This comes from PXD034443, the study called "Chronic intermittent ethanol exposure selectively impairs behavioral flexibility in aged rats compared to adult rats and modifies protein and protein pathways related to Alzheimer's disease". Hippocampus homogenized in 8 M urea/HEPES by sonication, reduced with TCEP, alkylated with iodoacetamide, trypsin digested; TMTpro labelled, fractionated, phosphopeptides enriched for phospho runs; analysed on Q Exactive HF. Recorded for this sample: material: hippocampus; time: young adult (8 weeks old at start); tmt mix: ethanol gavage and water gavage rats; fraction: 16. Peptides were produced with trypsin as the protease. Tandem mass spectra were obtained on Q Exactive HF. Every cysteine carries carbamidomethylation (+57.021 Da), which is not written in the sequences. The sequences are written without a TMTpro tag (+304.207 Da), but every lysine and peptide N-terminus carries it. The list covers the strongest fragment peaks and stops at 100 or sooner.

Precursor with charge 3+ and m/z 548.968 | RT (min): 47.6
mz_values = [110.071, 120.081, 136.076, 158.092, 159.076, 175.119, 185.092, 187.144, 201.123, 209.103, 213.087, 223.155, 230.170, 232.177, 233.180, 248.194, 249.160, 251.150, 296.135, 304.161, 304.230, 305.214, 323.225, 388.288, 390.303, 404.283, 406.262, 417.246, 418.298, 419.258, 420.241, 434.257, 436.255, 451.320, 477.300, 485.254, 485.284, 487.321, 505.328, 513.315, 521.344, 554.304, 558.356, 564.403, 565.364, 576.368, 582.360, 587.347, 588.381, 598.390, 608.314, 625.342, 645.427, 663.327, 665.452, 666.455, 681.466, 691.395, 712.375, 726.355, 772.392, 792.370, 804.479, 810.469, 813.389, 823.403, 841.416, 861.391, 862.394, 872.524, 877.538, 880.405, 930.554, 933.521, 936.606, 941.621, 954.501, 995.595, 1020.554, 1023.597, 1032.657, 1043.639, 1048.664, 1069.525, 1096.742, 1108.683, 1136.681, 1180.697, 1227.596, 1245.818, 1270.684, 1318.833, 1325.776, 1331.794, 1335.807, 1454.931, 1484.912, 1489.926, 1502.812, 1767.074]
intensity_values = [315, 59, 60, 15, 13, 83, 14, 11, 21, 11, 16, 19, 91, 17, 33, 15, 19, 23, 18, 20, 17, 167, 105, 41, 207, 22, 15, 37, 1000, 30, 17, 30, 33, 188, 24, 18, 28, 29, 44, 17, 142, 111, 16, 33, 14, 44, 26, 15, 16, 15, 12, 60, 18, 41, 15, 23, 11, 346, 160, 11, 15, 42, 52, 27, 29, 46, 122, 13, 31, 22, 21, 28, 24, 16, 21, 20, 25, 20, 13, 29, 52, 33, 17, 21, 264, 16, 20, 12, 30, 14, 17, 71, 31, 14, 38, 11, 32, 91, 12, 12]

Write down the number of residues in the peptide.
Peptide length = 12 residues.

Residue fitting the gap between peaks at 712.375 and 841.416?
The match is glutamate (E): gap 129.041, residue mass 129.043.

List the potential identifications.
LSADIESAHIER
Conf.: 0.99

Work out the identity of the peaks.
immonium H (110.071), y1-NH3 (158.092), int. SA (159.076), y1 (175.119), int. AH (209.103), int. HI-CO (223.155), int. HI (251.150), int. SAH (296.135), y2 (304.161), intact tag (305.214), a1 (390.303), y3 (417.246), b1 (418.298), b2-H2O (487.321), b2 (505.328), y4 (554.304), b3-H2O (558.356), b3 (576.368), y5-NH3 (608.314), y5 (625.342), b4 (691.395), y6 (712.375), b5 (804.479), y7-H2O (823.403), y7 (841.416), b6 (933.521), y8 (954.501), b7 (1020.554), y9 (1069.525), y11 (1227.596)

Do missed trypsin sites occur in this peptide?
None present.

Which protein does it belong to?
Ras/Rap GTPase-activating protein SynGAP (Syngap1, Q9QUH6), residues 1164 to 1175.

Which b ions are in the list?
b1, b2, b3, b4, b5, b6 and b7.